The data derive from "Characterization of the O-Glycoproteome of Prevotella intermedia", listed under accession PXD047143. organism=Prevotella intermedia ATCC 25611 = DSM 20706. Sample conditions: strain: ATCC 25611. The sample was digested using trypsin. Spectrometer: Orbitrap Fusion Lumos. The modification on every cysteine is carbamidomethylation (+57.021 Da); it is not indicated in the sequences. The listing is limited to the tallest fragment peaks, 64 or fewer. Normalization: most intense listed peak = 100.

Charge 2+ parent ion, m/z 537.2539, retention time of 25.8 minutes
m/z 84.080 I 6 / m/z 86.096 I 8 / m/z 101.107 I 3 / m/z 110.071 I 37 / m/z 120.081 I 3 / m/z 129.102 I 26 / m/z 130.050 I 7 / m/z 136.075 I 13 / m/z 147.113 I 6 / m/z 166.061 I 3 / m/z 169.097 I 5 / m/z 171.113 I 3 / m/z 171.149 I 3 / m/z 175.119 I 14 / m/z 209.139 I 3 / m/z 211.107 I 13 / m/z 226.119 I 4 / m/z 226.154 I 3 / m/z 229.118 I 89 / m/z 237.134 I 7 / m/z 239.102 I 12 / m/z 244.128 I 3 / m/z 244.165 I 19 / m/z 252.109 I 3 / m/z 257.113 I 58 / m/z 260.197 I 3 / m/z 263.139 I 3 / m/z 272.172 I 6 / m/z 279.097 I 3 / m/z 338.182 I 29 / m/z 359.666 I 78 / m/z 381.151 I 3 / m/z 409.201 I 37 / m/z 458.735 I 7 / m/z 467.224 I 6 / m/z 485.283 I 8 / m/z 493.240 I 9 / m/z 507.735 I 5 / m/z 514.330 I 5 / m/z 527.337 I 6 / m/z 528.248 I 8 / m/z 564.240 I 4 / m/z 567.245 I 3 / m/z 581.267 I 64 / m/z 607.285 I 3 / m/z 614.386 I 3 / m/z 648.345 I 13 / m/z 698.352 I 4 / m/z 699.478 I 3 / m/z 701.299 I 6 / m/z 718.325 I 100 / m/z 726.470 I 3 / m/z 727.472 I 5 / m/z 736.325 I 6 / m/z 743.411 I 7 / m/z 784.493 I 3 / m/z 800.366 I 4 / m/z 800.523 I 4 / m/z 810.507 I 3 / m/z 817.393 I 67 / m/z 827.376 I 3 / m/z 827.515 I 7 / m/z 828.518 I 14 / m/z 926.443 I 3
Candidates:
1. (+42.01)-DVVHNEYR - likely, 75%
2. none of these - unlikely, 25%
Annotation:
m/z 84.080 I 6 id n/a / m/z 86.096 I 8 id n/a / m/z 101.107 I 3 id n/a / m/z 110.071 I 37 id imm H / m/z 120.081 I 3 id n/a / m/z 129.102 I 26 id n/a / m/z 130.050 I 7 id a1 / m/z 136.075 I 13 id imm Y / m/z 147.113 I 6 id n/a / m/z 166.061 I 3 id n/a / m/z 169.097 I 5 id n/a / m/z 171.113 I 3 id n/a / m/z 171.149 I 3 id n/a / m/z 175.119 I 14 id y1 / m/z 209.139 I 3 id internal VH-CO / m/z 211.107 I 13 id n/a / m/z 226.119 I 4 id n/a / m/z 226.154 I 3 id n/a / m/z 229.118 I 89 id a2 / m/z 237.134 I 7 id internal VH / m/z 239.102 I 12 id b2-H2O / m/z 244.128 I 3 id n/a / m/z 244.165 I 19 id n/a / m/z 252.109 I 3 id internal HN / m/z 257.113 I 58 id b2 / m/z 260.197 I 3 id n/a / m/z 263.139 I 3 id n/a / m/z 272.172 I 6 id n/a / m/z 279.097 I 3 id n/a / m/z 338.182 I 29 id y2 / m/z 359.666 I 78 id y5^2 / m/z 381.151 I 3 id internal HNE / m/z 409.201 I 37 id y6^2 / m/z 458.735 I 7 id y7^2 / m/z 467.224 I 6 id y3 / m/z 485.283 I 8 id n/a / m/z 493.240 I 9 id b4 / m/z 507.735 I 5 id n/a / m/z 514.330 I 5 id n/a / m/z 527.337 I 6 id n/a / m/z 528.248 I 8 id precursor-H2O^2 / m/z 564.240 I 4 id y4-NH3 / m/z 567.245 I 3 id n/a / m/z 581.267 I 64 id y4 / m/z 607.285 I 3 id b5 / m/z 614.386 I 3 id n/a / m/z 648.345 I 13 id n/a / m/z 698.352 I 4 id n/a / m/z 699.478 I 3 id n/a / m/z 701.299 I 6 id y5-NH3 / m/z 718.325 I 100 id y5 / m/z 726.470 I 3 id n/a / m/z 727.472 I 5 id n/a / m/z 736.325 I 6 id b6 / m/z 743.411 I 7 id n/a / m/z 784.493 I 3 id n/a / m/z 800.366 I 4 id y6-NH3 / m/z 800.523 I 4 id n/a / m/z 810.507 I 3 id n/a / m/z 817.393 I 67 id y6 / m/z 827.376 I 3 id n/a / m/z 827.515 I 7 id n/a / m/z 828.518 I 14 id n/a / m/z 926.443 I 3 id n/a